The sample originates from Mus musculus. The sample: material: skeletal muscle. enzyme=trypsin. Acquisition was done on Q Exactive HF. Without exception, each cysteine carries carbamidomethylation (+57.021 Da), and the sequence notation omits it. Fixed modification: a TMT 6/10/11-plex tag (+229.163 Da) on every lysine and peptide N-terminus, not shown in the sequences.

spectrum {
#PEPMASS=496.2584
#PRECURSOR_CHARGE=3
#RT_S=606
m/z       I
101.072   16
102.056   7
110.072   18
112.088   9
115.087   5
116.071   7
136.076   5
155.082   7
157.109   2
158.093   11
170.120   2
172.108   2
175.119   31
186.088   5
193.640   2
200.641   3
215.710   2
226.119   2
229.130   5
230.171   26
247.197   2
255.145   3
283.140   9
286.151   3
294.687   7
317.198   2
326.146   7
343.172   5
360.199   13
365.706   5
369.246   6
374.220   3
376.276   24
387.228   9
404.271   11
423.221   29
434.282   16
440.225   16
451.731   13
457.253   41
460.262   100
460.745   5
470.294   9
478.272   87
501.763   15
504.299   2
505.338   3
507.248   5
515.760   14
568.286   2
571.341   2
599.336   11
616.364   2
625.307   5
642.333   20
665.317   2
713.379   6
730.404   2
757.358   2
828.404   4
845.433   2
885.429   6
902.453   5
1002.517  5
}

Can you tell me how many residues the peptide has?
A total of 11 residues.

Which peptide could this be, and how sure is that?
RTENDGQPGQR
Confidence: 99%

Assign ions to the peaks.
175.119 y1 +R
360.199 y3 +GQ
457.253 y4 +P
229.130 y4^2
642.333 y6 +GQ
757.358 y7 +D
193.640 b1^2 +R
616.364 b3 +TE
730.404 b4 +N
365.706 b4^2
845.433 b5 +D
423.221 b5^2
902.453 b6 +G
451.731 b6^2
515.760 b7^2 +Q
157.109 y1-18
158.093 y1-17
286.151 y2-17
343.172 y3-17
440.225 y4-17
568.286 y5-17
625.307 y6-17
470.294 b2-17
599.336 b3-17
713.379 b4-17
828.404 b5-17
885.429 b6-17
507.248 b7-17^2
283.140 int(GQP)
101.072 imm Q
102.056 imm E
112.088 imm R-17
230.171 intact tag

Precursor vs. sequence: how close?
The deviation from the calculated m/z of 496.2568 is +3.1 ppm.

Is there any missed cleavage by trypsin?
After R1; 1 in total.

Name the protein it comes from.
Serine/threonine-protein kinase RIO2 (Riok2, Q9CQS5), residues 422 to 432.